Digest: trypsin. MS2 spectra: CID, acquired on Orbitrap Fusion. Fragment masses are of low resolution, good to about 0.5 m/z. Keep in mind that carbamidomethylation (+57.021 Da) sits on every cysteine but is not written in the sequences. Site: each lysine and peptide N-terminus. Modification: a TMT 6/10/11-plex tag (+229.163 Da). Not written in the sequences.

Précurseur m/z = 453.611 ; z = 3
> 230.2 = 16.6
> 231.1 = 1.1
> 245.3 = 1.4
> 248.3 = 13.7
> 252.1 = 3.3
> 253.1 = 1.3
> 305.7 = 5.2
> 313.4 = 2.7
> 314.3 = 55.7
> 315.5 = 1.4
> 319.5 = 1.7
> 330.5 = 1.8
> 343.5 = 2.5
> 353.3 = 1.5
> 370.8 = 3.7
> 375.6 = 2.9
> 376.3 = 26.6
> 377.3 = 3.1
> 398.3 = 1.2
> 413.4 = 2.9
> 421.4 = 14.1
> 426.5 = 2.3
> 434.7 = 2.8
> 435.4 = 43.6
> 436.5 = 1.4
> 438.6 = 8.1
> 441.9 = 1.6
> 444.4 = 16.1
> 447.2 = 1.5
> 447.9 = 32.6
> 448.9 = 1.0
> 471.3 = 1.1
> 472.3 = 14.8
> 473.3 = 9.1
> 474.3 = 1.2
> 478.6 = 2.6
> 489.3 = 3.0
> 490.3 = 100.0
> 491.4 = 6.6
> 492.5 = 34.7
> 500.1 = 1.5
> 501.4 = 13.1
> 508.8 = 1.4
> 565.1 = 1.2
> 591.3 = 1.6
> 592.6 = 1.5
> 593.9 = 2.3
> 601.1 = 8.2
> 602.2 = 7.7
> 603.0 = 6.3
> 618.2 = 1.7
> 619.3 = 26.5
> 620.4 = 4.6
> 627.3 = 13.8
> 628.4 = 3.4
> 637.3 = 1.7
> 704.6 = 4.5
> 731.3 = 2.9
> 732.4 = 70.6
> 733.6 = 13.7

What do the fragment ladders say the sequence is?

Precursor at m/z 453.611 and 3+, hence neutral mass 1357.811 Da.

The y series is read from the C-terminus and starts from water plus a proton (19.018):
y1 376.3: +357.3 = K(+229.16)
y2 490.3: +114.0 = N
y3 627.3: +137.0 = H
Gap between the last y ion and the whole peptide (MH+): 731.5 = unidentified residues

b ladder, read from the N-terminal end, beginning with a proton (1.007):
b2 472.3: +471.3 = a mass that would fit E + L/I, or N + Q, after taking off the terminal +229.16
b3 619.3: +147.0 = F
b4 732.4: +113.1 = L/I
From the last b ion up to MH+ less water: 608.4 = unidentified residues

Together the steps give <471.3>FLHNK, with each open stretch written as its mass. Leu and Ile weigh the same, so both are written L.

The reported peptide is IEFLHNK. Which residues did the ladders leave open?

471.3 = (+229.16)-IE (calculated 471.290)
The whole peptide comes to 1357.812 Da, against 1357.811 measured.

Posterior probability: 99%
Ions assigned: 314.3 = y3++; 370.8 = y4++; 376.3 = y1; 377.3 = y1 isotope; 435.4 = b5++; 444.4 = y5++ or a2; 447.9 = prec-H2O+++; 472.3 = b2; 490.3 = y2; 491.4 = y2 isotope; 492.5 = b6++; 619.3 = b3; 620.4 = b3 isotope; 627.3 = y3; 628.4 = y3 isotope; 732.4 = b4; 733.6 = b4 isotope